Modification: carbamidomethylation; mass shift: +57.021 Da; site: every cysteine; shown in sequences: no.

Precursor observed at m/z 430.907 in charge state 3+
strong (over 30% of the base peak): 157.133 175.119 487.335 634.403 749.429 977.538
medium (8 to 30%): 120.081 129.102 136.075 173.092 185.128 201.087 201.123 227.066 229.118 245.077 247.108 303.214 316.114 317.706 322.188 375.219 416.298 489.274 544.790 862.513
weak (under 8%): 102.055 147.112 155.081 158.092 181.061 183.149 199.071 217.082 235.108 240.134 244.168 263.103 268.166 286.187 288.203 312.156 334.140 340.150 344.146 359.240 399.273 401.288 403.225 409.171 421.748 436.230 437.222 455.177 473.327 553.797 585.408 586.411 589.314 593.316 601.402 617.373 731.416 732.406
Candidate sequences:
#1 LAEDIDFAIKR [0.99]
Mods: none | Chemical formula: C58H95N15O18 | Calculated monoisotopic mass: 1289.6980 Da | Intensity explained: 82% | Cleavages seen: 10 of 10 | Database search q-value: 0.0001 | Taxon: Pisum sativum | Precursor neutral mass: 1289.699 Da | Order taken from the database: none
Assignments: immonium E = 102.055; immonium F = 120.081; a2 = 157.133; y1-NH3 = 158.092; int. AE-CO = 173.092; y1 = 175.119; b2 = 185.128; int. AE = 201.087; int. DI-CO = 201.123; int. ED-CO = 217.082; int. ED-H2O = 227.066; int. DI = 229.118; int. DF-CO = 235.108; y4 2+ = 244.168; int. ED = 245.077; int. DF = 263.103; y2-NH3 = 286.187; y2 = 303.214; int. AED = 316.114; y5 2+ = 317.706; int. DFA = 334.140; int. DID = 344.146; y6 2+ = 375.219; y3-NH3 = 399.273; y3 = 416.298; y4 = 487.335; y8 2+ = 489.274; y9-H2O 2+ = 544.790; y9 2+ = 553.797; y10 2+ = 589.314; y5-NH3 = 617.373; y5 = 634.403; y6-H2O = 731.416; y6-NH3 = 732.406; y6 = 749.429; y7 = 862.513; y8 = 977.538

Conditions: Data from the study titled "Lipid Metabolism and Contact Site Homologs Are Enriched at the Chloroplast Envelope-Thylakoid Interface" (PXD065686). The sample derives from Lathyrus oleraceus. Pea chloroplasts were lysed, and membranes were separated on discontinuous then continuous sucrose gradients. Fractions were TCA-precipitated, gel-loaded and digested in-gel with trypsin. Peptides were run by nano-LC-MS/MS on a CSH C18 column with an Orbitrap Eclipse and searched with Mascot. Sample details: material: chloroplast membrane fraction; extract: sucrose gradient membrane fraction, in-gel tryptic digest. The digest was prepared with trypsin. Source instrument: Orbitrap Eclipse.